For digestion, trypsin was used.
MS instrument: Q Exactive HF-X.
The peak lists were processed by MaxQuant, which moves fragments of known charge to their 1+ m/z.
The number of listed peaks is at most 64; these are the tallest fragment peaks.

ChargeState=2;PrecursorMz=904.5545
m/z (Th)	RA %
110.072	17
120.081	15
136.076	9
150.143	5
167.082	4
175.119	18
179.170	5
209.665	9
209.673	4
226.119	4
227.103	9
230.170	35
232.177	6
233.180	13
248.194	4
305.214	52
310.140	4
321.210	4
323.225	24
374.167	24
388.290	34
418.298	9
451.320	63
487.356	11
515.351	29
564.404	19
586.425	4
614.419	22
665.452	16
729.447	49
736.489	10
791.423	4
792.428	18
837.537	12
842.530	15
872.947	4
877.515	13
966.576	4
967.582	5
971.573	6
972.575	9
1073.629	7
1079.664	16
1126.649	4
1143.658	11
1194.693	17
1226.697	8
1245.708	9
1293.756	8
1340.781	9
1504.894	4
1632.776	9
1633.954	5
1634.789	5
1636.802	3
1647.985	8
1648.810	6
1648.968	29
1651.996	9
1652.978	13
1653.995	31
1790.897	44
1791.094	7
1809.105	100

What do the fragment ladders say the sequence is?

A neutral mass of 1807.094 Da follows from the precursor at m/z 904.5545 with charge 2+.

y ions: C-terminus first, starting mass water plus a proton (19.018):
y1 451.320: +432.302 = K(+304.21)
y2 564.404: +113.084 = L/I
y3 665.452: +101.048 = T
y4 736.489: +71.037 = A
y5 837.537: +101.048 = T
y6 966.576: +129.039 = E
y7 1079.664: +113.088 = L/I
y8 1194.693: +115.029 = D
y9 1293.756: +99.063 = V
From the last y ion up to MH+: 514.35 = a gap that could be L/I + P, after taking off the terminal +304.21

b series, reading in from the N-terminus, initial value a proton (1.007):
b2 515.351: +514.344 = a gap that could be L/I + P, after taking off the terminal +304.21
b3 614.419: +99.068 = V
b4 729.447: +115.028 = D
b5 842.530: +113.083 = L/I
b6 971.573: +129.043 = E
b8 1143.658: +172.085 = a gap that could be A + T
From: last b ion; to: whole peptide (MH+ - H2O); difference: 646.43 = an unread stretch

Sequence with mass gaps: [514.344 Da]VDLETATLK[+304.2071]. L is written for L/I.

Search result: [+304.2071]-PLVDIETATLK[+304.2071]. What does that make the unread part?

Gap 514.344 -> [+304.2071]-PL (514.344)
Its calculated mass is 1807.095 Da, and the precursor gives 1807.094.

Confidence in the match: 0.99
Labelled peaks: 451.32 y1+; 305.21 tag ion; 729.45 b4+; 515.35 b2+; 614.42 b3+; 564.40 y2+; 1194.69 y8+; 665.45 y3+; 1079.66 y7+; 842.53 b5+; 837.54 y5+; 487.36 a2+; 1143.66 b8+; 736.49 y4+; 1293.76 y9+; 1226.70 b9-H2O+; 971.57 b6+; 967.58 y6+ 13C; 966.58 y6+; 586.43 a3+